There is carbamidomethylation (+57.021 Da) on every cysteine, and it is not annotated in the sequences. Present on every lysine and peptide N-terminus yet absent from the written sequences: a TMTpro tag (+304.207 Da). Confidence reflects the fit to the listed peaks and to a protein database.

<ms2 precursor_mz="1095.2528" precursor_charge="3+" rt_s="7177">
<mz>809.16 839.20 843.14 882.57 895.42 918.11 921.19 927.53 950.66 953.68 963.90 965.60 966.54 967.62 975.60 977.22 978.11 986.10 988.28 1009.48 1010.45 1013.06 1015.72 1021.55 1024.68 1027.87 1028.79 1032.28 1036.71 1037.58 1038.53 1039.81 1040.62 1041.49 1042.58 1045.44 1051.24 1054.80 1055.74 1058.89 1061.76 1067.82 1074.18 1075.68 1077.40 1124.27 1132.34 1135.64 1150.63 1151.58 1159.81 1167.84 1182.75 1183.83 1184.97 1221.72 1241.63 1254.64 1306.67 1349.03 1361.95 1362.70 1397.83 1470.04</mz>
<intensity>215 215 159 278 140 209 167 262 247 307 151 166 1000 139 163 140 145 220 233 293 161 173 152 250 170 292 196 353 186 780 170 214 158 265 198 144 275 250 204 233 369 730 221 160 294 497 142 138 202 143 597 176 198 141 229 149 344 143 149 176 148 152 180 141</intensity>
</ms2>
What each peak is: 809.16 b13²⁺ | 882.57 b5 or b14²⁺ | 918.11 b15²⁺ | 953.68 b6 | 966.54 y6 | 967.62 y6+i | 975.60 b16²⁺ | 1024.68 b7 | 1032.28 b17²⁺ | 1037.58 y7 | 1038.53 y7+i | 1067.82 b18²⁺ | 1124.27 b19²⁺ | 1150.63 y8 | 1151.58 y8+i | 1159.81 b20²⁺ | 1182.75 b9 | 1183.83 b9+i | 1221.72 y9
ID: TSLYLAASASAEFFADIALAPM[+15.9949]EAAK
Match probability: 0.90
Modified residues: oxidation on M22 | Precursor error: +0.7 ppm | Share of listed intensity explained: 42% | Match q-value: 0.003 | Species: Homo sapiens | Residues the ladder does not order: T1-A6, S8-A9, S10-F13, F14-A15, P21-K26

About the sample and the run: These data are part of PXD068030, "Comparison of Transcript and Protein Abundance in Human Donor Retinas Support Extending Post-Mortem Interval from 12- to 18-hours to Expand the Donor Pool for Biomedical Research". The sample originates from Homo sapiens. The protease here was trypsin. The spectra come from Orbitrap Eclipse, and fragmentation was by CID. Fragment tolerance: 0.5 m/z.